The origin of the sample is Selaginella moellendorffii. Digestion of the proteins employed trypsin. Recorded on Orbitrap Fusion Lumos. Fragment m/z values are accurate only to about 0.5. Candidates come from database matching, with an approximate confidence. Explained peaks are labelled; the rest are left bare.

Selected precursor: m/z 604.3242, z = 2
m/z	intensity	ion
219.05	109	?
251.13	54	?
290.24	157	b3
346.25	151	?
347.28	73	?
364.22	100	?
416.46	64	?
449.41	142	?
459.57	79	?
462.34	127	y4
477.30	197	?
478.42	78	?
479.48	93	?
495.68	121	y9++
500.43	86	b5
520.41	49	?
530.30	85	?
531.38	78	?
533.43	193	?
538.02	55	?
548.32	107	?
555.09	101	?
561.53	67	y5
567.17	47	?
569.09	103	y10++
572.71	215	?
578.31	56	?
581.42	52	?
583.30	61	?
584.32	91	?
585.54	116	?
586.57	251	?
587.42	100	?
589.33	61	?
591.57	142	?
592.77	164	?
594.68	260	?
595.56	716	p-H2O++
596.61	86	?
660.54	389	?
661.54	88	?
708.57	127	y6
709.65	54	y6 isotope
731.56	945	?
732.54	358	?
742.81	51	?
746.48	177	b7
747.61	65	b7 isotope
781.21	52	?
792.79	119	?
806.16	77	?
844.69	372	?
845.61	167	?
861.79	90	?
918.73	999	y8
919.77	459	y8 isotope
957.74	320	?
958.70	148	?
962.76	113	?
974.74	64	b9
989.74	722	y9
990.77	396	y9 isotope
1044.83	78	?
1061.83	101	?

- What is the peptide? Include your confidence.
  AM[Oxidation]APIFVDLSK
Reliability: 0.99

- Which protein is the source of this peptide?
  Thioredoxin domain-containing protein (SELMODRAFT_83608, D8R1D5), residues 40 to 50 (other genes whose proteins hold it: 1).

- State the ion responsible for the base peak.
  What appears at m/z 918.73 is y8, namely the last 8 residues (PIFVDLSK), charge 1+.